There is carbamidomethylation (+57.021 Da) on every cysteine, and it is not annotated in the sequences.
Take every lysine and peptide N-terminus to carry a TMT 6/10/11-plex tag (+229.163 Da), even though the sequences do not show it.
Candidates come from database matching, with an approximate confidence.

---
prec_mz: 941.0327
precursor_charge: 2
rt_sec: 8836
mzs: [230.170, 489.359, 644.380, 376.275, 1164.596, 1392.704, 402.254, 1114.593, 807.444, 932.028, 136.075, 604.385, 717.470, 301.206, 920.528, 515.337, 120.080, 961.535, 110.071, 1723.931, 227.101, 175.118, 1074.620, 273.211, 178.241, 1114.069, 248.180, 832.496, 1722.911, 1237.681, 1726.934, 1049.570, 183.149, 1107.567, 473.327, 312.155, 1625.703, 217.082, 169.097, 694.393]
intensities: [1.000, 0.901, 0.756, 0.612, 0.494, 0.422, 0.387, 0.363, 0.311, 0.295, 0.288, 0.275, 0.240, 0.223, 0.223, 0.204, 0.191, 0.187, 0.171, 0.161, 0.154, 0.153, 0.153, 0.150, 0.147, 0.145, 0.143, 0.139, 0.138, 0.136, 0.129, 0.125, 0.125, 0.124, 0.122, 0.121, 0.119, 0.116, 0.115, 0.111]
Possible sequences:
* ATLEYLEDIDLK (high, 99%)
Theoretical neutral mass: 1880.0548 Da | Precursor error: -2.1 ppm | Explained intensity: 73% | Bond coverage: 11 of 11
Annotated peaks: 376.275 [y1 +K], 489.359 [y2 +L], 604.385 [y3 +D], 717.470 [y4 +I], 832.496 [y5 +D], 961.535 [y6 +E], 1074.620 [y7 +L], 1237.681 [y8 +Y], 301.206 [b1 +A], 402.254 [b2 +T], 515.337 [b3 +L], 644.380 [b4 +E], 807.444 [b5 +Y], 920.528 [b6 +L], 1049.570 [b7 +E], 1164.596 [b8 +D], 1392.704 [b10 +ID], 273.211 [a1], 932.028 [prec-H2O++], 136.075 [imm Y], 230.170 [whole tag]

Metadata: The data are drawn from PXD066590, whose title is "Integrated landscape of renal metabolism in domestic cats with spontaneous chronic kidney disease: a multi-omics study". The analysed material came from Felis catus. Tissue bead-beaten in RIPA, spiked with beta-lactoglobulin, reduced, alkylated, acetone precipitated, trypsin/Lys-C digested, TMT 6-plex labelled, pooled, RP and SCX cleaned; nanoLC-MS/MS on Orbitrap Fusion Lumos, three injections per TMT set. Digestion of the proteins employed trypsin. The instrument was Orbitrap Fusion Lumos.